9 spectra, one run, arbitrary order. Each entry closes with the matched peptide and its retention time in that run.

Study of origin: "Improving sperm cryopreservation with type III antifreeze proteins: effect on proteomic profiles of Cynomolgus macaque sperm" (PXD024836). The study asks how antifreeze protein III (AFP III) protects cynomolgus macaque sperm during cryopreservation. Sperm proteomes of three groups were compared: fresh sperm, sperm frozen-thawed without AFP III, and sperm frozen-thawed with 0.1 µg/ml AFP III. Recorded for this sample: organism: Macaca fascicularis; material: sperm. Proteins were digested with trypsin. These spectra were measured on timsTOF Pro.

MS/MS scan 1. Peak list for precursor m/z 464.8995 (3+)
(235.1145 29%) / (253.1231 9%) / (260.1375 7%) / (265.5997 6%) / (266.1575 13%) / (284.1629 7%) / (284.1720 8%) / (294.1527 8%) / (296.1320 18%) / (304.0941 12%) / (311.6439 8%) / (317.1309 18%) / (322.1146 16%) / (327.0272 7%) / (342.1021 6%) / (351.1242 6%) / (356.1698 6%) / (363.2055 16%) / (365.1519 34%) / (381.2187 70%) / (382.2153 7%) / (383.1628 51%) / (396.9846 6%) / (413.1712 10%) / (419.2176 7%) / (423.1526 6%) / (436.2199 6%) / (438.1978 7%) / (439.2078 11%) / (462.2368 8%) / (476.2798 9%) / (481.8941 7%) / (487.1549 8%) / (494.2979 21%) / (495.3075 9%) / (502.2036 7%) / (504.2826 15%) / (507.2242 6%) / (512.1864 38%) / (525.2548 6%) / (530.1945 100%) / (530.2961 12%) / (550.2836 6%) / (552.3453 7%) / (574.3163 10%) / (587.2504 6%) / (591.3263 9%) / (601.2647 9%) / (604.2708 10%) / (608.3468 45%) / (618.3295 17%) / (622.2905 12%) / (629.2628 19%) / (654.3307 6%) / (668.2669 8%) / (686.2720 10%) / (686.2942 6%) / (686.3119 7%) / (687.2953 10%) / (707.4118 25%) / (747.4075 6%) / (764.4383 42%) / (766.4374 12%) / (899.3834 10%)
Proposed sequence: AHSSM[Oxidation]VGVNLPHK - 0.98
Explained peaks: 235.1145 -> PH internal; 265.5997 -> b5^2; 266.1575 -> y2-H2O; 284.1720 -> y2; 296.1320 -> b3; 365.1519 -> b4-H2O; 381.2187 -> y3; 383.1628 -> b4; 494.2979 -> y4; 502.2036 -> a5; 512.1864 -> b5-H2O; 530.1945 -> b5; 591.3263 -> y5-NH3; 608.3468 -> y5; 622.2905 -> b7-CH4SO; 629.2628 -> b6; 668.2669 -> b7-H2O; 686.2942 -> b7; 707.4118 -> y6; 747.4075 -> y7-NH3; 764.4383 -> y7; 899.3834 -> b9
tR = 6.6 min

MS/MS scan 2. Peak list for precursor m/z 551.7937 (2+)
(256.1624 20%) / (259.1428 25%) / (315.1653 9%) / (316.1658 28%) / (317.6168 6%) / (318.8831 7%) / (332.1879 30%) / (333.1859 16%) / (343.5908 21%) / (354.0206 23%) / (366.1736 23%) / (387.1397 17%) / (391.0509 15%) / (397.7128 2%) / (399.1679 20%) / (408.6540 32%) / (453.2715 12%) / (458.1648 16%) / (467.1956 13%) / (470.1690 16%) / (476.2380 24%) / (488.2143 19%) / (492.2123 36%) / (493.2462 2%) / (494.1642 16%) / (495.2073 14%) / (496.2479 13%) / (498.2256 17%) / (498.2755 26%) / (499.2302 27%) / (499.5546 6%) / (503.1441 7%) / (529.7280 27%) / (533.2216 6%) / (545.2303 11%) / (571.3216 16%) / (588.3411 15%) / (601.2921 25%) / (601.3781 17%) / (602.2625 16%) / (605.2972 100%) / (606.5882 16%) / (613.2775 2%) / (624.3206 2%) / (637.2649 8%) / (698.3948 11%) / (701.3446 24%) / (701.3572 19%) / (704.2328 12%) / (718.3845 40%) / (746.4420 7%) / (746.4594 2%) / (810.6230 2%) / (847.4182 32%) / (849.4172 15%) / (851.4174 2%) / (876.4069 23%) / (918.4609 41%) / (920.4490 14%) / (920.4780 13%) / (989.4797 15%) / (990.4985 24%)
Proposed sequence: LAAEILC[Carbamidomethyl]QGK - 0.99
Explained peaks: 256.1624 -> b3; 315.1653 -> y3-NH3; 332.1879 -> y3; 492.2123 -> y4; 605.2972 -> y5; 701.3572 -> y6-NH3; 718.3845 -> y6; 847.4182 -> y7; 918.4609 -> y8; 989.4797 -> y9
tR = 22.8 min

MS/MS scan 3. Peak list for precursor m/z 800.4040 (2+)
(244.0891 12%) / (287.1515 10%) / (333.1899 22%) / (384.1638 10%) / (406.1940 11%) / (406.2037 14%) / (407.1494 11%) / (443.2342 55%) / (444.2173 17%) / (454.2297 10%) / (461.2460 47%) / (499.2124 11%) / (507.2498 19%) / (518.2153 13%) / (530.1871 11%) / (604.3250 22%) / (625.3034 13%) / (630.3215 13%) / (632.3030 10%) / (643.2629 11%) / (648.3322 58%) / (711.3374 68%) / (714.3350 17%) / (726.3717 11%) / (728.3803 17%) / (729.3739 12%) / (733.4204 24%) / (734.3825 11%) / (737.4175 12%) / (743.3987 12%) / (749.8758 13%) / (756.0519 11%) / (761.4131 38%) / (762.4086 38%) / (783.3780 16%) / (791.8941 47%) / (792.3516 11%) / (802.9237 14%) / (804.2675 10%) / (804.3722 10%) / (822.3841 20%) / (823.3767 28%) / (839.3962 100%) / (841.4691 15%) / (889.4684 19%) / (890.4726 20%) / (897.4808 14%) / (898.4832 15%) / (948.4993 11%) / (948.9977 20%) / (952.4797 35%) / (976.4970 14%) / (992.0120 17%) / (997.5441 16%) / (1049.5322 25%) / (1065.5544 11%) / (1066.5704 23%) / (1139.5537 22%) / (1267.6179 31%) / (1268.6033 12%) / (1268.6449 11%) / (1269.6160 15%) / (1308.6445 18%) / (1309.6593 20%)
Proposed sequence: KYNELLQSYQWK - 0.99
Explained peaks: 244.0891 -> NE internal; 333.1899 -> y2; 406.2037 -> b3; 407.1494 -> YNE internal; 443.2342 -> y3-H2O; 444.2173 -> y3-NH3; 461.2460 -> y3; 518.2153 -> b4-NH3; 625.3034 -> b10-H2O^2; 630.3215 -> b5-H2O; 648.3322 -> b5; 711.3374 -> y5; 733.4204 -> a6; 743.3987 -> b6-H2O; 761.4131 -> b6; 791.8941 -> parent-NH3^2; 839.3962 -> y6; 889.4684 -> b7; 890.4726 -> b7 13C; 948.4993 -> a8; 952.4797 -> y7; 976.4970 -> b8; 1065.5544 -> y8; 1139.5537 -> b9; 1267.6179 -> b10; 1308.6445 -> y10; 1309.6593 -> y10 13C
tR = 33.4 min

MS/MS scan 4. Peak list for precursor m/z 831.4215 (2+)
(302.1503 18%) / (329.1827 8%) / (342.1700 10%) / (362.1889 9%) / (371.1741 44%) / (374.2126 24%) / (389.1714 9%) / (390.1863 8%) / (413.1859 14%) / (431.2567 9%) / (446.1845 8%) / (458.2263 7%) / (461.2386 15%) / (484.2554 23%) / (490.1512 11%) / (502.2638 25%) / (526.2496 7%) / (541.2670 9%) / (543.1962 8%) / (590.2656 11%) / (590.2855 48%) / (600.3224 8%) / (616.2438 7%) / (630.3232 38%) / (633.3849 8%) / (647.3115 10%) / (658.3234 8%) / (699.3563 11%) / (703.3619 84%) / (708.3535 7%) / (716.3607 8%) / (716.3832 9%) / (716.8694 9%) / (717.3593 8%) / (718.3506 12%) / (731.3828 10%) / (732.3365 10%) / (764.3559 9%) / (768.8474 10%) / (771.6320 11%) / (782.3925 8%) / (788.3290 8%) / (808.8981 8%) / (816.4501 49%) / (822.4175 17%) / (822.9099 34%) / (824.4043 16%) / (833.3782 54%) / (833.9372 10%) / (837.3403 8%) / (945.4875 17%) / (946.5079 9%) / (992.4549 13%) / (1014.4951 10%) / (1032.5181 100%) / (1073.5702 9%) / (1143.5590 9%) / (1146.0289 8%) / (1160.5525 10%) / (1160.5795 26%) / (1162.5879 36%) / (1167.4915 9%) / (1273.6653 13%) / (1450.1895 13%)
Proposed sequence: MVASLQSEIIESQAR - 0.99
Explained peaks: 302.1503 -> b3; 371.1741 -> b4-H2O; 374.2126 -> y3; 461.2386 -> y4; 484.2554 -> b5-H2O; 502.2638 -> b5; 590.2855 -> y5; 630.3232 -> b6; 699.3563 -> b7-H2O; 703.3619 -> y6; 716.3832 -> y13^2; 717.3593 -> b7; 816.4501 -> y7; 822.4175 -> parent-H2O^2; 822.9099 -> parent-NH3^2; 945.4875 -> y8; 1014.4951 -> y9-H2O; 1032.5181 -> y9; 1143.5590 -> y10-NH3; 1160.5795 -> y10; 1273.6653 -> y11
tR = 38.5 min

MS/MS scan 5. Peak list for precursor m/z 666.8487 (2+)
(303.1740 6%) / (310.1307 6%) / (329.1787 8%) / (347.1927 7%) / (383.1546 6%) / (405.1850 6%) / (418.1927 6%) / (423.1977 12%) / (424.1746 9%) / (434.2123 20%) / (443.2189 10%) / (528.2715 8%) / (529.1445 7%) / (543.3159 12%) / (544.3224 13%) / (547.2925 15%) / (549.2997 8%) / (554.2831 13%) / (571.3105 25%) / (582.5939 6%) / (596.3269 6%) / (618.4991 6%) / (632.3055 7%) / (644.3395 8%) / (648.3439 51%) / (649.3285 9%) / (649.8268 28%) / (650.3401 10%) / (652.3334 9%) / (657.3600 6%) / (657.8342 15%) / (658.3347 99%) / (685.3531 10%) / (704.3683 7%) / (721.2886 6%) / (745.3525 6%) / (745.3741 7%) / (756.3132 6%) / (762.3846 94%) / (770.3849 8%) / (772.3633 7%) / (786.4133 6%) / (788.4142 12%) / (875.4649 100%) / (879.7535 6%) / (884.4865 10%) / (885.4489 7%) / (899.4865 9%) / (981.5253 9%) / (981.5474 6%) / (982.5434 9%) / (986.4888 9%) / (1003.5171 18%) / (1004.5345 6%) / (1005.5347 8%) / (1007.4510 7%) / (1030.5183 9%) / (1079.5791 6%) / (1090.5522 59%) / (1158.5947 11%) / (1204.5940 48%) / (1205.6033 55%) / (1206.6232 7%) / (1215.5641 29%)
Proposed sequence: KNSQINTLMQR - 0.99
Explained peaks: 303.1740 -> y2; 329.1787 -> SQI internal; 434.2123 -> y3; 443.2189 -> NSQI internal; 543.3159 -> a5; 547.2925 -> y4; 554.2831 -> b5-NH3; 571.3105 -> b5; 648.3439 -> y5; 657.3600 -> a6; 657.8342 -> parent-H2O^2; 658.3347 -> parent-NH3^2; 685.3531 -> b6; 745.3525 -> y6-NH3; 762.3846 -> y6; 786.4133 -> b7; 875.4649 -> y7; 899.4865 -> b8; 986.4888 -> y8-NH3; 1003.5171 -> y8; 1030.5183 -> b9; 1090.5522 -> y9; 1158.5947 -> b10; 1204.5940 -> y10; 1205.6033 -> y10 13C
tR = 9.6 min

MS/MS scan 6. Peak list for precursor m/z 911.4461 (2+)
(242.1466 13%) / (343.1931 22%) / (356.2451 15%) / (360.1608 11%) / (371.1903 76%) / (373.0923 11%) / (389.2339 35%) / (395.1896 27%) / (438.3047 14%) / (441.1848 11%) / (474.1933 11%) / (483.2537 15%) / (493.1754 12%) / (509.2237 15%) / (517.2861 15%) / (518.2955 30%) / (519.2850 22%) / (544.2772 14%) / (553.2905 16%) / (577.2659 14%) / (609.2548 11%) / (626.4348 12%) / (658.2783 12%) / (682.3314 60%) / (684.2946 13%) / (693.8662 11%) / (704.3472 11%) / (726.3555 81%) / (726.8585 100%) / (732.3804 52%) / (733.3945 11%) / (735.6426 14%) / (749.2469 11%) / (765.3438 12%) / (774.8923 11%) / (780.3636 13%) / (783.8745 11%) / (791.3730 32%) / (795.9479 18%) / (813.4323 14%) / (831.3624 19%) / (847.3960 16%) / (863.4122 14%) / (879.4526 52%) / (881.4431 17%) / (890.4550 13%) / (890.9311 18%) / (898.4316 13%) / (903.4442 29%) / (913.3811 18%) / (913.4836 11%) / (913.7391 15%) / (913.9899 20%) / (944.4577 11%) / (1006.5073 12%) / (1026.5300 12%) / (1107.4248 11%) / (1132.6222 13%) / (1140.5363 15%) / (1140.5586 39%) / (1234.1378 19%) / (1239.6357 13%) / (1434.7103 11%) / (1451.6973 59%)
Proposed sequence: LQEPDVNFFSQQLEK - 0.99
Explained peaks: 242.1466 -> b2; 343.1931 -> a3; 371.1903 -> b3; 389.2339 -> y3; 517.2861 -> y4; 682.3314 -> b6; 726.3555 -> y12^2; 726.8585 -> y12^2 13C; 732.3804 -> y6; 879.4526 -> y7; 1026.5300 -> y8; 1140.5586 -> y9; 1239.6357 -> y10; 1434.7103 -> y12-NH3; 1451.6973 -> y12
tR = 56.4 min

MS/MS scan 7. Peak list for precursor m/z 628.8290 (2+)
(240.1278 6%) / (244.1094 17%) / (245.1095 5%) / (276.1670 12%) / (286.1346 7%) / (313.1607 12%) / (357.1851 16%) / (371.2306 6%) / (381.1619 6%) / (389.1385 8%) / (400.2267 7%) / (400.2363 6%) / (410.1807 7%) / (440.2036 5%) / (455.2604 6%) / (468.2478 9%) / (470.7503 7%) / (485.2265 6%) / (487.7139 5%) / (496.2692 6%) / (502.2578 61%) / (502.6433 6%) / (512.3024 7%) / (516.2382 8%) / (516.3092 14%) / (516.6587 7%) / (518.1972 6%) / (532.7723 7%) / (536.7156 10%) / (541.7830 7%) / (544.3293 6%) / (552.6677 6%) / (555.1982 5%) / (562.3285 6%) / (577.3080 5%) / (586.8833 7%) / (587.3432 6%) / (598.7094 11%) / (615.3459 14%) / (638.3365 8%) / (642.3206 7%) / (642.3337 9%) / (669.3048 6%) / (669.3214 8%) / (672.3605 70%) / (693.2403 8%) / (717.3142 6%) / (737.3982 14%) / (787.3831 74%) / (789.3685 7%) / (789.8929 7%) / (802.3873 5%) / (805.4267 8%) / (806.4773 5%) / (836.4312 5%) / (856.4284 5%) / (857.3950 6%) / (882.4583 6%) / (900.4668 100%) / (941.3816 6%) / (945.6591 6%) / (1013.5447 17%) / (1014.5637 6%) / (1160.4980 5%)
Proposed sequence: GWILDGIPETR - 0.99
Explained peaks: 244.1094 -> b2; 276.1670 -> y2; 286.1346 -> LDG internal; 357.1851 -> b3; 485.2265 -> y4-NH3; 502.2578 -> y4; 615.3459 -> y5; 642.3206 -> b6; 672.3605 -> y6; 737.3982 -> b7-H2O; 787.3831 -> y7; 882.4583 -> y8-H2O; 900.4668 -> y8; 1013.5447 -> y9
tR = 53.3 min

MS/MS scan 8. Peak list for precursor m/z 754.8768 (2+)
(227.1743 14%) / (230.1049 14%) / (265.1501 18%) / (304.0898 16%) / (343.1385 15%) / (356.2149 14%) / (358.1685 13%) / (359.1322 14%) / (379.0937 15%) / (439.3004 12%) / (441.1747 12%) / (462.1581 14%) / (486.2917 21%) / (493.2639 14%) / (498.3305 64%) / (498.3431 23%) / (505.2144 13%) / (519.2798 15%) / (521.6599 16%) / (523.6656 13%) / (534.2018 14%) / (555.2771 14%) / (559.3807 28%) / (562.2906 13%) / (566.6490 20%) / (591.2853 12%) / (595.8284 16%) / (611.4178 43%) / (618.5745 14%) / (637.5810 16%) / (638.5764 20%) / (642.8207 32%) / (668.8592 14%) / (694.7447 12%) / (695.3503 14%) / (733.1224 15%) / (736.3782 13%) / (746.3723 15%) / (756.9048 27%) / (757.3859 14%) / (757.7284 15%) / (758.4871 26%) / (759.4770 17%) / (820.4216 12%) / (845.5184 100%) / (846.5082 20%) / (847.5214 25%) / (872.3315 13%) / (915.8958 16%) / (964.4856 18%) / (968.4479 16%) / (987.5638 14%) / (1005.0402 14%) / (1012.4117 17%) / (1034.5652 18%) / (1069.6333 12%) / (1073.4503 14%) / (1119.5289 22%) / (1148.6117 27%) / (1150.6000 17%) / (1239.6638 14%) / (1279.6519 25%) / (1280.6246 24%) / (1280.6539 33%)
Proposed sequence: TQMDGMSFLPILR - 0.99
Explained peaks: 343.1385 -> b3-H2O; 498.3431 -> y4; 611.4178 -> y5; 695.3503 -> y12-H2O^2; 746.3723 -> parent-NH3^2; 758.4871 -> y6; 845.5184 -> y7; 1148.6117 -> y10; 1279.6519 -> y11; 1280.6539 -> y11 13C
tR = 71.3 min

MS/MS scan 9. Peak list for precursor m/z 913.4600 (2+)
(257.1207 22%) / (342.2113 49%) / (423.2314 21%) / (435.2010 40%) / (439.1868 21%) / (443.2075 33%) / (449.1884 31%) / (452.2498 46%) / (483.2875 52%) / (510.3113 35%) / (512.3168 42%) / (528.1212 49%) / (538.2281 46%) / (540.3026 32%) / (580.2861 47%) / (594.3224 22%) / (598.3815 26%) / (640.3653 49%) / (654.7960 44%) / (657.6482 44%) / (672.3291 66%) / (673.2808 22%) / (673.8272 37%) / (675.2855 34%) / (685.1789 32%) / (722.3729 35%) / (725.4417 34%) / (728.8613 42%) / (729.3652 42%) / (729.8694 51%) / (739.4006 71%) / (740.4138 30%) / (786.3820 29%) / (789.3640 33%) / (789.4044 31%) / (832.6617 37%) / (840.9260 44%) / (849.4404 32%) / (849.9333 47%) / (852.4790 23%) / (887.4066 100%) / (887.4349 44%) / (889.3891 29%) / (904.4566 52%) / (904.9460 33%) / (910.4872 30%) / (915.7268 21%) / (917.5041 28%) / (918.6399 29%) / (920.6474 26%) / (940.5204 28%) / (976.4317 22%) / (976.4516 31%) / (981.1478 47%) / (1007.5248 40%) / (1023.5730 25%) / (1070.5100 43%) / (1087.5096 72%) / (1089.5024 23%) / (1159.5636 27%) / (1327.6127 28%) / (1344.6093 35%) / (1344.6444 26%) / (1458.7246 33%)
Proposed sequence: GAQLLGQALSTLHSC[Carbamidomethyl]NR - 0.99
Explained peaks: 257.1207 -> b3; 449.1884 -> y3; 483.2875 -> b5; 512.3168 -> a6; 540.3026 -> b6; 672.3291 -> y12^2; 673.2808 -> y5; 722.3729 -> b8-NH3; 728.8613 -> y13^2; 729.3652 -> y13^2 13C; 729.8694 -> y13^2 13C2; 739.4006 -> b8; 786.3820 -> y6; 840.9260 -> y15-NH3^2; 849.4404 -> y15^2; 852.4790 -> b9; 887.4066 -> y7; 904.4566 -> parent-H2O^2; 904.9460 -> parent-NH3^2; 1070.5100 -> y9-NH3; 1087.5096 -> y9
tR = 41.3 min